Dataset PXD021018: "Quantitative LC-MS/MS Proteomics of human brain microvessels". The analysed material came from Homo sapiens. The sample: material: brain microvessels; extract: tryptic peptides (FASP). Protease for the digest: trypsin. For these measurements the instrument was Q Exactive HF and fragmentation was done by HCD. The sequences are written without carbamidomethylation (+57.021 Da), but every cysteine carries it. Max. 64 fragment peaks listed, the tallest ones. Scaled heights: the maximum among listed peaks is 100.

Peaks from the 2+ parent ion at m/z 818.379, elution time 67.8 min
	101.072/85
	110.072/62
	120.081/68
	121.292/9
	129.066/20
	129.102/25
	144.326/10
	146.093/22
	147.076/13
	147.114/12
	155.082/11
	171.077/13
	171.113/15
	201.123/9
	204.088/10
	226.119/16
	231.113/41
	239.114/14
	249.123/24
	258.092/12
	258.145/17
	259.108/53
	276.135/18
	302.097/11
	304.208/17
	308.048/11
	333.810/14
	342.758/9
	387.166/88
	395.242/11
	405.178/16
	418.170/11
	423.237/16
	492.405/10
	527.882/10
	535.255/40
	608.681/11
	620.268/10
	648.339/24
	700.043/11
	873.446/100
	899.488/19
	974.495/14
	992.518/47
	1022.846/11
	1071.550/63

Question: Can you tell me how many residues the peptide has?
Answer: The peptide is 13 residues long.

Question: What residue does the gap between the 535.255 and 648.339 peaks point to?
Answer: A gap of 113.084 fits leucine or isoleucine (L/I), residue mass 113.084.

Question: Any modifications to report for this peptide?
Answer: Negative.

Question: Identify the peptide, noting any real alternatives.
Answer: EFQCPTPQICVEK (99%)

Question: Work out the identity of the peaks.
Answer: {"147.114": "y1+ +K", "535.255": "y4+ +CVE", "648.339": "y5+ +I", "873.446": "y7+ +PQ", "974.495": "y8+ +T", "1071.550": "y9+ +P", "405.178": "b3+ +EFQ", "129.102": "y1-H2O+", "258.145": "y2-H2O+", "259.108": "b2-H2O+", "387.166": "b3-H2O+", "249.123": "a2+", "226.119": "internal PQ", "258.092": "internal CP", "276.135": "internal FQ", "101.072": "imm. Q", "120.081": "imm. F"}

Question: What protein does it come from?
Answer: Choline transporter-like protein 2 (SLC44A2, Q8IWA5), residues 103 to 115.

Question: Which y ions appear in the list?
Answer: y1, y4, y5, y7, y8 and y9.

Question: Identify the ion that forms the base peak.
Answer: The peak at m/z 873.446 is the ion y7+, which here means the last 7 residues (PQICVEK), charge 1+.